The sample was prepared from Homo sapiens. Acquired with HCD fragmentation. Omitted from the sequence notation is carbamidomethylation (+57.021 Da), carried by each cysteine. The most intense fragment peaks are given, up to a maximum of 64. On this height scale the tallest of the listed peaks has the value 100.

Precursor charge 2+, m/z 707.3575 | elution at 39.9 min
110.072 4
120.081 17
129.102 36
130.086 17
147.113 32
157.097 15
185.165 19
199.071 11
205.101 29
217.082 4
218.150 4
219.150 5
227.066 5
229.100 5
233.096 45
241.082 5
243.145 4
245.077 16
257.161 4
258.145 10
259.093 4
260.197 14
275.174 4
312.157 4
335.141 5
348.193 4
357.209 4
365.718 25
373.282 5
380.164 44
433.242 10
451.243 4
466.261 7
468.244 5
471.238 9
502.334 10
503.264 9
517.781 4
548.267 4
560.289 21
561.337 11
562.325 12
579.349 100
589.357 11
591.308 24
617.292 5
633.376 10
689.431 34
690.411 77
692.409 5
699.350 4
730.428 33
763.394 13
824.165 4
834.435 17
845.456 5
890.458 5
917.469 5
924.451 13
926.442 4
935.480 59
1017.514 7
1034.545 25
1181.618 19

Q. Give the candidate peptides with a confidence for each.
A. TMFVTASKDNTAK
Probability correct: 0.99

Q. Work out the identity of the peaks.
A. 147.11 [y1], 218.15 [y2], 433.24 [y4], 548.27 [y5], 763.39 [y7], 834.44 [y8], 935.48 [y9], 468.24 [y9^2+], 1034.55 [y10], 517.78 [y10^2+], 1181.62 [y11], 591.31 [y11^2+], 233.10 [b2], 380.16 [b3], 129.10 [y1-H2O], 130.09 [y1-NH3], 917.47 [y9-H2O], 1017.51 [y10-NH3], 205.10 [a2], 348.19 [int(FVT)], 120.08 [immonium F]

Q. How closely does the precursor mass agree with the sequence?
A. Calc. m/z 707.3558, error +2.5 ppm.